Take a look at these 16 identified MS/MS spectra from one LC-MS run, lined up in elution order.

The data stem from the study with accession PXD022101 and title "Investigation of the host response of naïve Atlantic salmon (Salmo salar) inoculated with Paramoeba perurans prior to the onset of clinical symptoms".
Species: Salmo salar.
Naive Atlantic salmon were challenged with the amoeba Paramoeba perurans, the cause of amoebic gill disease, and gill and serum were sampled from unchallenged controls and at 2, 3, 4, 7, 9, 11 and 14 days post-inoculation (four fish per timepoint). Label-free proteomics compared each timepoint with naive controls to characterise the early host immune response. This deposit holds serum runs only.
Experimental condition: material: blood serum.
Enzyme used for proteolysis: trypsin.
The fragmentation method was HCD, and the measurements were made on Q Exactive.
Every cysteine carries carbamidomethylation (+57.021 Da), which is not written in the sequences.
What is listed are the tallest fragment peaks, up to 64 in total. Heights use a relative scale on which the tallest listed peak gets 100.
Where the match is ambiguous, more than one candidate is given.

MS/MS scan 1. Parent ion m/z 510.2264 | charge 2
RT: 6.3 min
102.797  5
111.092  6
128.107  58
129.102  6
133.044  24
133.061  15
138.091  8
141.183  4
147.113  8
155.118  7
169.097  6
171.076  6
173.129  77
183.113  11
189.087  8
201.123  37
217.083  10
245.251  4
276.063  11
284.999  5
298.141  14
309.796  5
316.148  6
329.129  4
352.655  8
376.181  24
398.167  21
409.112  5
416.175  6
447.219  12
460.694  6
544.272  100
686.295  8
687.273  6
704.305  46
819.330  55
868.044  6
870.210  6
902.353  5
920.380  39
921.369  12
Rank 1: VTDCPAGGDK (99%)
Formula: C40H66N12O17S; Protein's organism: Salmo salar
Fragment assignments: y_1-H2O at 129.102 | Imm-C(cam) at 133.044 | y_1 at 147.113 | internal PA at 169.097 | a_2 at 173.129 | b_2-H2O at 183.113 | internal TD-CO at 189.087 | b_2 at 201.123 | internal TD at 217.083 | internal DC at 276.063 | b_3-H2O at 298.141 | b_3 at 316.148 | internal CPA at 329.129 | y_7++ at 352.655 | y_4 at 376.181 | internal PAGGD at 398.167 | y_5 at 447.219 | y_9++ at 460.694 | y_6 at 544.272 | y_7-H2O at 686.295 | y_7-NH3 at 687.273 | y_7 at 704.305 | y_8 at 819.330 | y_9-H2O at 902.353 | y_9 at 920.380

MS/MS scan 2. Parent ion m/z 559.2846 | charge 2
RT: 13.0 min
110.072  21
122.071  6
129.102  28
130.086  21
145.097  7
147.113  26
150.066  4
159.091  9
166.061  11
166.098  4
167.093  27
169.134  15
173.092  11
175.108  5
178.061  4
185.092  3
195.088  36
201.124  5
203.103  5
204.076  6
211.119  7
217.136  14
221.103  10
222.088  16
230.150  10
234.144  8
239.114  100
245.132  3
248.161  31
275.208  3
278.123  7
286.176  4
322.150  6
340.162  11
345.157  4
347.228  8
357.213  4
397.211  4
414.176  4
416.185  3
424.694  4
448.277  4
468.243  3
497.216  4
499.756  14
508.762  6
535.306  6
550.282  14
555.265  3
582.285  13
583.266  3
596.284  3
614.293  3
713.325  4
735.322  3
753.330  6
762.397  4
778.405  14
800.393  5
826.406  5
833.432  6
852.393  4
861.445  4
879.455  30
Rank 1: THTGWSTVTK (99%)
Formula: C49H76N14O16; Protein's organism: Salmo salar
Fragment assignments: Imm-H at 110.072 | y_1-H2O at 129.102 | y_1-NH3 at 130.086 | y_1 at 147.113 | Imm-W at 159.091 | internal TV at 201.124 | a_2 at 211.119 | b_2-H2O at 221.103 | y_2-H2O at 230.150 | b_2 at 239.114 | y_2 at 248.161 | b_3-H2O at 322.150 | b_3 at 340.162 | internal TGW at 345.157 | y_3 at 347.228 | y_4 at 448.277 | y_9-H2O++ at 499.756 | y_9++ at 508.762 | y_5 at 535.306 | precursor-H2O++ at 550.282 | a_5 at 555.265 | b_5 at 583.266 | b_7-H2O at 753.330 | y_7 at 778.405 | b_8-H2O at 852.393 | y_8-H2O at 861.445 | y_8 at 879.455

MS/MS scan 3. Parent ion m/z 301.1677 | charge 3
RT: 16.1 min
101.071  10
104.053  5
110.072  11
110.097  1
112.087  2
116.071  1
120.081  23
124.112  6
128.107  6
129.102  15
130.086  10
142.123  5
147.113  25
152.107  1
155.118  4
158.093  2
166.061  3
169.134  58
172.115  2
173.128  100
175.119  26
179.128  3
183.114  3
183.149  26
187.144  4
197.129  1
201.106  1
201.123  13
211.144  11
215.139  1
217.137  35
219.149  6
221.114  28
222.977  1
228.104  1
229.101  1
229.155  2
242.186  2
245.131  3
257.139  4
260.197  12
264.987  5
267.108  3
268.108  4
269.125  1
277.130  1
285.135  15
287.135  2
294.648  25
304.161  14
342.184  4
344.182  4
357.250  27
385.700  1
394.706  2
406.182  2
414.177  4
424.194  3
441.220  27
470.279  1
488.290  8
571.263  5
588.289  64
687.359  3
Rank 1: ITVFHER (99%)
Formula: C41H64N12O11
Fragment assignments: Imm-H at 110.072 | Imm-R-NH3 at 112.087 | Imm-F at 120.081 | y_1-NH3 at 158.093 | y_1 at 175.119 | a_2 at 187.144 | b_2-H2O at 197.129 | b_2 at 215.139 | y_3++ at 221.114 | y_2-NH3 at 287.135 | y_4++ at 294.648 | y_2 at 304.161 | y_5++ at 344.182 | y_6-H2O++ at 385.700 | y_6++ at 394.706 | internal FHE at 414.177 | y_3-NH3 at 424.194 | y_3 at 441.220 | y_4-NH3 at 571.263 | y_4 at 588.289 | y_5 at 687.359

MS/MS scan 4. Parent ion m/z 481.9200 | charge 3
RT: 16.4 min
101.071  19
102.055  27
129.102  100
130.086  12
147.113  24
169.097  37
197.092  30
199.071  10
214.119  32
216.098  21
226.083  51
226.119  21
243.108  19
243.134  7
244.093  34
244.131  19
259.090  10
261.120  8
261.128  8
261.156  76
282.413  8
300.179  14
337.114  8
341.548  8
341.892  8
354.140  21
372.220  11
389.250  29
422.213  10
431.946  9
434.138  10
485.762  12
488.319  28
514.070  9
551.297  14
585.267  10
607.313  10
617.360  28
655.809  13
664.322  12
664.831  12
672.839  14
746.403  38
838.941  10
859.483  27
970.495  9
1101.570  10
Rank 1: VNENQLEEVKNK (99%)
Formula: C60H102N18O23
Fragment assignments: Imm-Q at 101.071 | Imm-E at 102.055 | y_1-H2O at 129.102 | y_1-NH3 at 130.086 | y_1 at 147.113 | b_2-NH3 at 197.092 | b_2 at 214.119 | internal NE-CO at 216.098 | internal NE-H2O at 226.083 | internal NQ at 243.108 | internal LE at 243.134 | internal NE at 244.093 | y_2-NH3 at 244.131 | internal EE at 259.090 | y_2 at 261.156 | y_5-H2O++ at 300.179 | y_3-NH3 at 372.220 | y_3 at 389.250 | y_8-NH3++ at 485.762 | y_4 at 488.319 | y_9++ at 551.297 | b_5 at 585.267 | y_10-NH3++ at 607.313 | y_5 at 617.360 | y_11-NH3++ at 664.322 | y_11++ at 672.839 | y_6 at 746.403 | y_7 at 859.483

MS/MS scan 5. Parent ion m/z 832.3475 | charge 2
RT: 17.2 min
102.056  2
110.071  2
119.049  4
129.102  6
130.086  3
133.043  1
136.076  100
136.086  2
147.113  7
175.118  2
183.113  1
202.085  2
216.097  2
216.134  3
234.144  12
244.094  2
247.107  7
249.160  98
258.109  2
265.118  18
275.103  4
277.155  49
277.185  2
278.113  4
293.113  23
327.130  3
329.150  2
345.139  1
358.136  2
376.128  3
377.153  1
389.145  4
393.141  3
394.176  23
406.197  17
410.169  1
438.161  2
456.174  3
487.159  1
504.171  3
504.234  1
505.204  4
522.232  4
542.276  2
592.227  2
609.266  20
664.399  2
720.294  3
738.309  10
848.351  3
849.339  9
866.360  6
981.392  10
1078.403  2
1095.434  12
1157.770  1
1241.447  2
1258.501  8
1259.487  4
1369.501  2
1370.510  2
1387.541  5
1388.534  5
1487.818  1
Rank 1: IYEYNDQESQCSK (99%)
Formula: C69H102N18O28S; Protein's organism: Salmo salar
Fragment assignments: Imm-E at 102.056 | y_1-H2O at 129.102 | y_1-NH3 at 130.086 | Imm-C(cam) at 133.043 | Imm-Y at 136.076 | y_1 at 147.113 | internal SQ at 216.097 | y_2-H2O at 216.134 | y_2 at 234.144 | internal DQ at 244.094 | a_2 at 249.160 | internal QE at 258.109 | internal YE-CO at 265.118 | internal YE-H2O at 275.103 | b_2 at 277.155 | internal YN at 278.113 | internal YE at 293.113 | internal QES-H2O at 327.130 | internal QES at 345.139 | internal NDQ at 358.136 | internal SQC at 376.128 | y_3-NH3 at 377.153 | internal YND at 393.141 | y_3 at 394.176 | b_3 at 406.197 | internal YEY at 456.174 | y_4-NH3 at 505.204 | y_4 at 522.232 | y_5 at 609.266 | y_6-H2O at 720.294 | y_6 at 738.309 | y_7-H2O at 848.351 | y_7-NH3 at 849.339 | y_7 at 866.360 | y_8 at 981.392 | y_9-NH3 at 1078.403 | y_9 at 1095.434 | y_10 at 1258.501 | y_11-NH3 at 1370.510 | y_11 at 1387.541 | y_11 isotope at 1388.534

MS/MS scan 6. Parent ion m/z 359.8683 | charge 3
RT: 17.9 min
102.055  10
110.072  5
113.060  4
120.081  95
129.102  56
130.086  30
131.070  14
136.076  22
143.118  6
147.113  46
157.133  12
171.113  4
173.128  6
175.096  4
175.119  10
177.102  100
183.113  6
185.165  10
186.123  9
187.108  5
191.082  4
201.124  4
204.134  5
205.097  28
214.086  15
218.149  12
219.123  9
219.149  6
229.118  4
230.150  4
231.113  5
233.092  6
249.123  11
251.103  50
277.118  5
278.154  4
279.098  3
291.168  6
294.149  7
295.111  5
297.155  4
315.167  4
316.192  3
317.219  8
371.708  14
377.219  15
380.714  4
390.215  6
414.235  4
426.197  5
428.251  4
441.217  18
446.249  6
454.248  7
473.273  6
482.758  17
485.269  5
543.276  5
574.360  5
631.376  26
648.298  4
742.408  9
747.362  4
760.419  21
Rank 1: IGFEGKEVAK (99%)
Formula: C49H80N12O15; Protein's organism: Salmo salar
Fragment assignments: Imm-E at 102.055 | Imm-F at 120.081 | y_1-H2O at 129.102 | y_1-NH3 at 130.086 | a_2 at 143.118 | y_1 at 147.113 | b_2 at 171.113 | y_2-NH3 at 201.124 | y_2 at 218.149 | internal EGK-H2O at 297.155 | internal EGK at 315.167 | y_6++ at 316.192 | y_3 at 317.219 | y_7-H2O++ at 371.708 | y_7++ at 380.714 | internal GKEV at 414.235 | y_4-H2O at 428.251 | y_8++ at 454.248 | y_9++ at 482.758 | y_5 at 574.360 | y_6 at 631.376 | y_7-H2O at 742.408 | y_7 at 760.419

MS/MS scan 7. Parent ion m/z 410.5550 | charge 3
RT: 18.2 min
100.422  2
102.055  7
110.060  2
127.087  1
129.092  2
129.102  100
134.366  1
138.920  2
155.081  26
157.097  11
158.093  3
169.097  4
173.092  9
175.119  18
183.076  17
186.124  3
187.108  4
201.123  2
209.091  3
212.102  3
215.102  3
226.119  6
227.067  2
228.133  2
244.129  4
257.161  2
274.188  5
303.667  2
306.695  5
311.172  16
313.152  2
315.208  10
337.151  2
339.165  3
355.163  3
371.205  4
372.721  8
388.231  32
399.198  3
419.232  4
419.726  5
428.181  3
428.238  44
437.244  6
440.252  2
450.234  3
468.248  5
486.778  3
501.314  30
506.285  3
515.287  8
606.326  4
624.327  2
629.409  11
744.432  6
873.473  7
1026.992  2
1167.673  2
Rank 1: EAGVEDKINVR (99%)
Formula: C51H88N16O19
Fragment assignments: a_1 at 102.055 | internal GV-CO at 129.102 | internal GV at 157.097 | y_1-NH3 at 158.093 | a_2 at 173.092 | y_1 at 175.119 | b_2-H2O at 183.076 | internal IN at 228.133 | internal DK at 244.129 | y_2-NH3 at 257.161 | y_2 at 274.188 | y_5-NH3++ at 306.695 | y_5++ at 315.208 | b_4-H2O at 339.165 | y_3-NH3 at 371.205 | y_6++ at 372.721 | y_3 at 388.231 | y_7-H2O++ at 428.238 | y_7++ at 437.244 | y_8++ at 486.778 | y_4 at 501.314 | y_9-H2O++ at 506.285 | y_9++ at 515.287 | y_5 at 629.409 | y_6 at 744.432 | y_7 at 873.473

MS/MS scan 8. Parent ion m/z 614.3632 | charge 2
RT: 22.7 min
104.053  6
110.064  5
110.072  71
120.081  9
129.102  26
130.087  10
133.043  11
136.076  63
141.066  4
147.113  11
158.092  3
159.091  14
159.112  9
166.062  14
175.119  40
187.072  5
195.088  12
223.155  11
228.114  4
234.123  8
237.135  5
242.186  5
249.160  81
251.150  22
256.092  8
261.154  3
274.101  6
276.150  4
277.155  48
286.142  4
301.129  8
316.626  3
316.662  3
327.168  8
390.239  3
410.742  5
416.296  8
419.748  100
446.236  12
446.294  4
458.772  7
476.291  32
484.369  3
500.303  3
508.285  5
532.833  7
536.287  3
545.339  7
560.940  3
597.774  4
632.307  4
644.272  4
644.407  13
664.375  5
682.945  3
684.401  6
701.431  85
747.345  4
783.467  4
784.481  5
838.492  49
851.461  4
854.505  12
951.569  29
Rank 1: YIIHGVELKR (99%)
Formula: C57H94N16O14
Fragment assignments: Imm-H at 110.072 | Imm-Y at 136.076 | y_1-NH3 at 158.092 | y_1 at 175.119 | internal HG at 195.088 | internal IH-CO at 223.155 | internal LK at 242.186 | a_2 at 249.160 | internal IH at 251.150 | b_2 at 277.155 | internal GVE at 286.142 | b_3 at 390.239 | y_7-H2O++ at 410.742 | y_3 at 416.296 | y_7++ at 419.748 | y_8++ at 476.291 | y_9++ at 532.833 | y_4 at 545.339 | y_5 at 644.407 | y_6-NH3 at 684.401 | y_6 at 701.431 | y_7 at 838.492 | y_8 at 951.569

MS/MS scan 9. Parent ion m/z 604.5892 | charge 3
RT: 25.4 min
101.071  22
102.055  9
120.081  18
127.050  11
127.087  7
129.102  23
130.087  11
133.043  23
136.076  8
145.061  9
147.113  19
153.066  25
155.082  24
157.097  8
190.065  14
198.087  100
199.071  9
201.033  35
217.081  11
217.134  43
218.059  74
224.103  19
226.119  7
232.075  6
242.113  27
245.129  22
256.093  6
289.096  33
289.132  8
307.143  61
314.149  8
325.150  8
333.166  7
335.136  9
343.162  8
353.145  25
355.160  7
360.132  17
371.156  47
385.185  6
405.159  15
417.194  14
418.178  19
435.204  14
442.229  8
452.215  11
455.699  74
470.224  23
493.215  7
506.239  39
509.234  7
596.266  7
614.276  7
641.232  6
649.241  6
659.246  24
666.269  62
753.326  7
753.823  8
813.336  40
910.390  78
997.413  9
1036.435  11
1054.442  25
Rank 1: GCAPGSEVGSPFCAQCK (99%)
Formula: C73H114N22O26S3
Fragment assignments: Imm-Q at 101.071 | Imm-E at 102.055 | Imm-F at 120.081 | internal GS-H2O at 127.050 | internal PG-CO at 127.087 | y_1-H2O at 129.102 | y_1-NH3 at 130.087 | Imm-C(cam) at 133.043 | internal GS at 145.061 | y_1 at 147.113 | internal PG at 155.082 | internal VG at 157.097 | a_2 at 190.065 | internal SE-H2O at 199.071 | internal SE at 217.081 | internal PF-CO at 217.134 | b_2 at 218.059 | internal PGS-H2O at 224.103 | internal APG at 226.119 | internal CA at 232.075 | internal PGS at 242.113 | internal PF at 245.129 | b_3 at 289.096 | y_2-H2O at 289.132 | y_2 at 307.143 | internal CAQ at 360.132 | internal PGSE at 371.156 | internal PFC at 405.159 | y_3-H2O at 417.194 | y_3-NH3 at 418.178 | y_3 at 435.204 | y_7++ at 455.699 | internal PGSEV at 470.224 | y_4 at 506.239 | b_7-H2O at 641.232 | y_5-NH3 at 649.241 | b_7 at 659.246 | y_5 at 666.269 | y_14-H2O++ at 753.326 | y_14-NH3++ at 753.823 | y_6 at 813.336 | y_7 at 910.390 | y_8 at 997.413 | y_9-H2O at 1036.435 | y_9 at 1054.442

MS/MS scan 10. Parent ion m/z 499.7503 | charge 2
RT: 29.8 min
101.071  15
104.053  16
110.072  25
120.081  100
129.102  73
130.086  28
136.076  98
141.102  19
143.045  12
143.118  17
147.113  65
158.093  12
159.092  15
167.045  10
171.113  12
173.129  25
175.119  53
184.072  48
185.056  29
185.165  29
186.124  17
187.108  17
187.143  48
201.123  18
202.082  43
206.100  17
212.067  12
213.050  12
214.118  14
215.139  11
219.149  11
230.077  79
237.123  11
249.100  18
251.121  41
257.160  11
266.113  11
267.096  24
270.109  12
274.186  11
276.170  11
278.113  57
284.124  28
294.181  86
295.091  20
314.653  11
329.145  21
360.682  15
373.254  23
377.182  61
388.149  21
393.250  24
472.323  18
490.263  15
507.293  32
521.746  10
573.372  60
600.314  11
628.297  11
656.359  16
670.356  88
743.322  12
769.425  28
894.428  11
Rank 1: NDVYNVFK (99%)
Formula: C46H67N11O14; Protein's organism: Salmo salar
Fragment assignments: Imm-F at 120.081 | y_1-H2O at 129.102 | y_1-NH3 at 130.086 | Imm-Y at 136.076 | y_1 at 147.113 | internal NV-CO at 186.124 | a_2 at 202.082 | b_2-H2O at 212.067 | b_2-NH3 at 213.050 | internal NV at 214.118 | b_2 at 230.077 | y_2-H2O at 276.170 | internal YN at 278.113 | y_2 at 294.181 | b_3 at 329.145 | internal VYN at 377.182 | y_3 at 393.250 | y_4-NH3 at 490.263 | y_4 at 507.293 | y_5 at 670.356 | y_6 at 769.425

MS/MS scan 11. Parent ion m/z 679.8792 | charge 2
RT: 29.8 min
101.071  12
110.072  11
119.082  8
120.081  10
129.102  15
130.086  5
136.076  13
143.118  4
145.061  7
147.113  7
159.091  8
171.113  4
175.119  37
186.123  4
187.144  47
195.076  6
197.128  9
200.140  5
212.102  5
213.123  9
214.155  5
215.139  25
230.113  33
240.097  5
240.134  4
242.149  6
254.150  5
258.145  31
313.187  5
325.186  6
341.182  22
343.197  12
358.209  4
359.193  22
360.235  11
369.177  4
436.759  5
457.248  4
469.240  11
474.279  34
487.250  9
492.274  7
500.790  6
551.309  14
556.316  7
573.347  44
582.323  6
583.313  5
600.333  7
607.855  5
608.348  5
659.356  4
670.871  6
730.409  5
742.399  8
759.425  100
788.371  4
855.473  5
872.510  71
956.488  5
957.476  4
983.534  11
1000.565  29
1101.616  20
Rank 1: SGLTQLWVNGKR (99%)
Formula: C60H99N19O17
Fragment assignments: Imm-Q at 101.071 | internal GL-CO at 143.118 | b_2 at 145.061 | Imm-W at 159.091 | internal GL at 171.113 | y_1 at 175.119 | internal GK at 186.123 | internal LT-CO at 187.144 | internal LT-H2O at 197.128 | internal TQ-H2O at 212.102 | internal QL-CO at 214.155 | internal LT at 215.139 | internal TQ at 230.113 | b_3-H2O at 240.134 | internal QL at 242.149 | b_3 at 258.145 | internal LTQ-H2O at 325.186 | b_4-H2O at 341.182 | internal LTQ at 343.197 | b_4 at 359.193 | y_3 at 360.235 | y_7++ at 436.759 | y_4-NH3 at 457.248 | b_5-H2O at 469.240 | y_4 at 474.279 | b_5 at 487.250 | y_8-NH3++ at 492.274 | y_8++ at 500.790 | y_9++ at 551.309 | y_5-NH3 at 556.316 | y_5 at 573.347 | b_6-H2O at 582.323 | b_6-NH3 at 583.313 | b_6 at 600.333 | y_10++ at 607.855 | precursor-H2O++ at 670.871 | y_6-NH3 at 742.399 | y_6 at 759.425 | y_7 at 872.510 | y_8-NH3 at 983.534 | y_8 at 1000.565 | y_9 at 1101.616

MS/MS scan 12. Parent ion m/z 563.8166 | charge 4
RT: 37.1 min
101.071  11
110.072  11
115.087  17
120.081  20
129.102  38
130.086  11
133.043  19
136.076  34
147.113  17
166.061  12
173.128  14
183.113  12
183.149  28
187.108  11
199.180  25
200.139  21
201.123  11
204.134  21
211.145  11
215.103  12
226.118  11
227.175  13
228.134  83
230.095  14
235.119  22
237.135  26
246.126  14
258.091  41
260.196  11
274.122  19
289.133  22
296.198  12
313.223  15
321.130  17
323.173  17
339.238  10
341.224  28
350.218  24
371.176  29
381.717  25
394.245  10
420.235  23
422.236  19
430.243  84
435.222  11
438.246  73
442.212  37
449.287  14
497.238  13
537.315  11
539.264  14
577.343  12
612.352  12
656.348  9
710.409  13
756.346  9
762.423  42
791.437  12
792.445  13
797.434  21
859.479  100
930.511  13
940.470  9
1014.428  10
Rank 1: GGILLCKPIPCLAPPQVPHGK (90%)
Formula: C102H170N28O25S2; Protein's organism: Salmo salar
Fragment assignments: Imm-Q at 101.071 | Imm-H at 110.072 | y_1-H2O at 129.102 | y_1-NH3 at 130.086 | Imm-C(cam) at 133.043 | y_1 at 147.113 | y_2-NH3 at 187.108 | a_3 at 200.139 | y_2 at 204.134 | b_3 at 228.134 | internal PPQ at 323.173 | internal KPI at 339.238 | internal IPC at 371.176 | y_7++ at 381.717 | y_4-H2O at 420.235 | y_8++ at 430.243 | y_4 at 438.246 | internal PCLA at 442.212 | y_5 at 537.315 | internal PCLAP at 539.264 | internal PPQVPH at 656.348 | y_7 at 762.423 | y_8 at 859.479 | y_9 at 930.511

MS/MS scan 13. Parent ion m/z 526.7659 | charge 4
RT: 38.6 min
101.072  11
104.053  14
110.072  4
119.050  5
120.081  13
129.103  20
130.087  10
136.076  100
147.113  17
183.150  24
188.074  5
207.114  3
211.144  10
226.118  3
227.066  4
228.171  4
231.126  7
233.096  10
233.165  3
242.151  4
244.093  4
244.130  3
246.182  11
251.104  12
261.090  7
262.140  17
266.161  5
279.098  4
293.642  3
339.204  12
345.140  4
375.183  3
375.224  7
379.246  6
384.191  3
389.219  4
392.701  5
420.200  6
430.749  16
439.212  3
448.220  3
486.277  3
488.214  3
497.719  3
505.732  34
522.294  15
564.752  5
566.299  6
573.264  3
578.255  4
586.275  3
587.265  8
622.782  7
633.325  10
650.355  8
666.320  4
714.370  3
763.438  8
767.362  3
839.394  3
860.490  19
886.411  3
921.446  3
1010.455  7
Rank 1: KHLGDDTQDYAPLQFLDK (99%)
Formula: C94H142N24O31; Protein's organism: Salmo salar
Fragment assignments: Imm-Q at 101.072 | Imm-H at 110.072 | Imm-F at 120.081 | y_1-H2O at 129.103 | y_1-NH3 at 130.087 | Imm-Y at 136.076 | y_1 at 147.113 | internal PL-CO at 183.150 | internal PL at 211.144 | internal LQ at 242.151 | internal QD at 244.093 | y_2-H2O at 244.130 | internal DY-CO at 251.104 | y_2 at 262.140 | b_2 at 266.161 | internal DY at 279.098 | internal PLQ at 339.204 | internal DTQ at 345.140 | b_7-H2O++ at 375.183 | y_3 at 375.224 | b_3 at 379.246 | b_7++ at 384.191 | internal LQF at 389.219 | y_7++ at 430.749 | b_8-H2O++ at 439.212 | b_8++ at 448.220 | b_9++ at 505.732 | y_4 at 522.294 | b_10-H2O++ at 578.255 | b_10++ at 587.265 | b_11++ at 622.782 | y_5-NH3 at 633.325 | y_5 at 650.355 | b_6 at 666.320 | y_6 at 763.438 | y_7 at 860.490 | b_9 at 1010.455

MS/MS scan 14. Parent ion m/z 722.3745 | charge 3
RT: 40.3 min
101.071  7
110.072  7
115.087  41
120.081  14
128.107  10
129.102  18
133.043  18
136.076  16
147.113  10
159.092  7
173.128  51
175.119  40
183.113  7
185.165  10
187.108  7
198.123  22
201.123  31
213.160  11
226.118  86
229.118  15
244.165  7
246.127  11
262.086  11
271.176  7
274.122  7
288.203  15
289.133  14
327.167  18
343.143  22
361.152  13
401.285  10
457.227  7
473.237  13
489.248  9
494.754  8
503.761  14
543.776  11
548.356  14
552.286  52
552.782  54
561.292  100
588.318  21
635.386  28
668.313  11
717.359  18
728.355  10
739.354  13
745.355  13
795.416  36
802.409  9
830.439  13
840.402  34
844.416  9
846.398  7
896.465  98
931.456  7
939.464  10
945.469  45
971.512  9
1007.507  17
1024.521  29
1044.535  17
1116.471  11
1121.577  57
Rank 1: VTCKVEIDVPQTCSFILR (99%)
Formula: C94H157N25O29S2; Protein's organism: Salmo salar
Fragment assignments: Imm-Q at 101.071 | Imm-F at 120.081 | Imm-C(cam) at 133.043 | a_2 at 173.128 | y_1 at 175.119 | b_2-H2O at 183.113 | internal PQ-CO at 198.123 | b_2 at 201.123 | internal PQ at 226.118 | internal VE at 229.118 | internal TC at 262.086 | y_2-NH3 at 271.176 | y_2 at 288.203 | internal CK at 289.133 | internal PQT at 327.167 | b_3-H2O at 343.143 | b_3 at 361.152 | y_3 at 401.285 | internal VEID at 457.227 | b_8++ at 473.237 | b_4 at 489.248 | y_8-H2O++ at 503.761 | y_4 at 548.356 | y_9-H2O++ at 552.286 | y_9-NH3++ at 552.782 | y_9++ at 561.292 | b_5 at 588.318 | y_5 at 635.386 | b_6 at 717.359 | y_6 at 795.416 | b_7 at 830.439 | y_7 at 896.465 | b_16++ at 939.464 | b_8 at 945.469 | y_8-NH3 at 1007.507 | y_8 at 1024.521 | b_9 at 1044.535 | y_9 at 1121.577

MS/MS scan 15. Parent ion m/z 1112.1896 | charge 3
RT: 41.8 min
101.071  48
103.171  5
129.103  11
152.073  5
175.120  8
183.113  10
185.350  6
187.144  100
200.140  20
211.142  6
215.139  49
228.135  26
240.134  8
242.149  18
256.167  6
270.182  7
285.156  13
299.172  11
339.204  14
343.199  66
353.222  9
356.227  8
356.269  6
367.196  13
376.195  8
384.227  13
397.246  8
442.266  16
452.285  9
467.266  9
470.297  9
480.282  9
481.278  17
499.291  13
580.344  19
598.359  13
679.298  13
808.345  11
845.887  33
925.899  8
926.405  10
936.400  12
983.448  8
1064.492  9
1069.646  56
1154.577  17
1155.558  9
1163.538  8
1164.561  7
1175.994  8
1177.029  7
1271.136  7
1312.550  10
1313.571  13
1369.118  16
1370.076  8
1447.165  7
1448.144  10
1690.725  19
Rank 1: TIQVGVISWGTNDLCPGGNSDVKQESSENSR (99%)
Formula: C137H220N42O53S; Protein's organism: Salmo salar
Fragment assignments: Imm-Q at 101.071 | y_1 at 175.120 | a_2 at 187.144 | internal QV-CO at 200.140 | b_2 at 215.139 | internal QV at 228.135 | internal IQ at 242.149 | internal VGV at 256.167 | internal GVI at 270.182 | internal QVG at 285.156 | b_3 at 343.199 | internal VKQ at 356.227 | y_3 at 376.195 | internal QVGV at 384.227 | b_4 at 442.266 | b_5-H2O at 481.278 | b_5 at 499.291 | b_6-H2O at 580.344 | b_6 at 598.359 | y_6 at 679.298 | y_7 at 808.345 | y_16++ at 845.887 | y_17++ at 925.899 | y_17++ isotope at 926.405 | y_8 at 936.400 | y_9 at 1064.492 | y_22++ at 1175.994 | y_24++ at 1312.550 | y_25++ at 1369.118 | y_27++ at 1447.165

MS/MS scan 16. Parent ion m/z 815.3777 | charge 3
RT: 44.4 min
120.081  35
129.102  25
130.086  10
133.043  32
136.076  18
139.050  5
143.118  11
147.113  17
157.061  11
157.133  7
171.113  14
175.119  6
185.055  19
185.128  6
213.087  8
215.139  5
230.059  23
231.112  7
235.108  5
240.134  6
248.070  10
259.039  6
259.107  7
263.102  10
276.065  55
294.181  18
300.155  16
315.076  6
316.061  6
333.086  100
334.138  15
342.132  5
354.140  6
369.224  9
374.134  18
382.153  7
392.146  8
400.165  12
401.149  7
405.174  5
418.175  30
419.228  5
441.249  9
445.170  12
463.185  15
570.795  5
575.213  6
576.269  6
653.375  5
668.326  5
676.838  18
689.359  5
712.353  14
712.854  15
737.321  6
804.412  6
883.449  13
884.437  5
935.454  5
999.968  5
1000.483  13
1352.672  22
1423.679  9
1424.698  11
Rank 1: CDGIEFDAIAPDEKGHTFFFK (99%)
Formula: C112H158N26O34S; Protein's organism: Salmo salar
Fragment assignments: Imm-F at 120.081 | y_1-H2O at 129.102 | y_1-NH3 at 130.086 | a_1 at 133.043 | internal GI-CO at 143.118 | y_1 at 147.113 | internal AI-CO at 157.133 | internal GI at 171.113 | internal AI at 185.128 | internal PD at 213.087 | internal FD-CO at 235.108 | a_2 at 248.070 | internal FD at 263.102 | b_2 at 276.065 | y_2 at 294.181 | internal GIE at 300.155 | b_3-H2O at 315.076 | b_3 at 333.086 | internal FDA at 334.138 | internal PDE at 342.132 | internal EFD-H2O at 374.134 | internal EFD at 392.146 | y_3 at 441.249 | internal EFDA at 463.185 | y_9++ at 570.795 | b_5 at 575.213 | y_11-NH3++ at 668.326 | y_11++ at 676.838 | y_5 at 689.359 | y_12++ at 712.353 | y_12++ isotope at 712.854 | y_14++ at 804.412 | y_7 at 883.449 | y_16++ at 935.454 | y_11 at 1352.672